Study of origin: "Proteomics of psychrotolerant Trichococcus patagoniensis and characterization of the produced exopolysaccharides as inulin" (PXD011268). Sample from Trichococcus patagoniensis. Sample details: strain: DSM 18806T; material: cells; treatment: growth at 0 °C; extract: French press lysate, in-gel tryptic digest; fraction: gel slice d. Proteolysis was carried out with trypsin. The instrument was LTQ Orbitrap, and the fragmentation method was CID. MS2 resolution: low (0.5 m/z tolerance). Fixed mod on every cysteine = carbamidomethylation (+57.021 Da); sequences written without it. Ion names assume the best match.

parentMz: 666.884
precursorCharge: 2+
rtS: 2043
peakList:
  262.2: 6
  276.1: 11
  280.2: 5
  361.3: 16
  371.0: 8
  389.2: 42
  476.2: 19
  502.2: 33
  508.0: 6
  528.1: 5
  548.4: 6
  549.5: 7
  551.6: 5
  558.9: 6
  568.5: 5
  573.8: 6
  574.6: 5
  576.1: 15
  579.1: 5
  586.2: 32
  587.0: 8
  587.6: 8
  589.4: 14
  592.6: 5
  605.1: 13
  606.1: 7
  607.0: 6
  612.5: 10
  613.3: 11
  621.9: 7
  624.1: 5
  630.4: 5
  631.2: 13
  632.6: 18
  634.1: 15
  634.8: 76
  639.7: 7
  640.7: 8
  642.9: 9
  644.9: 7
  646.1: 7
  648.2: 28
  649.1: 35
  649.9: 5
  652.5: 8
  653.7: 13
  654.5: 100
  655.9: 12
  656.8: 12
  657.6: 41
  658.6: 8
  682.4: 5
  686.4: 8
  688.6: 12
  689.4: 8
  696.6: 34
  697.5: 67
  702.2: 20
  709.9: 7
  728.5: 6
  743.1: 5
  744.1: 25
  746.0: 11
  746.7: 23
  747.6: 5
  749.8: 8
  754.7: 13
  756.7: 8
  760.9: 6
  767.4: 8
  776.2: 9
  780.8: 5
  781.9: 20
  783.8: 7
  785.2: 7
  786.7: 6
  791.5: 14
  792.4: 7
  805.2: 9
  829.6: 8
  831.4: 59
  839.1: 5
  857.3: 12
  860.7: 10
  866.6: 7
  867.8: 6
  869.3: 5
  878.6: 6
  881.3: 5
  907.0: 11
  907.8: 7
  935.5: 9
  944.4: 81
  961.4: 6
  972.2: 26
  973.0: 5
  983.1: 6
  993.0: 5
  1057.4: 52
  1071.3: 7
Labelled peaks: 262.2 is y(2) +SR, 476.2 is y(4) +DV, 589.4 is y(5) +I, 702.2 is y(6) +L, 831.4 is y(7) +E, 944.4 is y(8) +I, 1057.4 is y(9) +L, 276.1 is b(2) +M[+15.9949]K, 389.2 is b(3) +L, 502.2 is b(4) +I, 631.2 is b(5) +E, 857.3 is b(7) +LI, 371.0 is b(3)-H2O, 613.3 is b(5)-H2O, 361.3 is y(3) or a(3), 657.6 is precursor-H2O(2+)
Likeliest peptide: M[+15.9949]KLIELIDVSR (0.99)
Modifications: oxidation on M1
Molecular formula: C58H105N15O18S
Theoretical neutral mass: 1331.7483 Da
Explained intensity: 30%
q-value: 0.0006
Taxon: Trichococcus patagoniensis
Residues the ladder does not order: M1-K2, D8-V9, S10-R11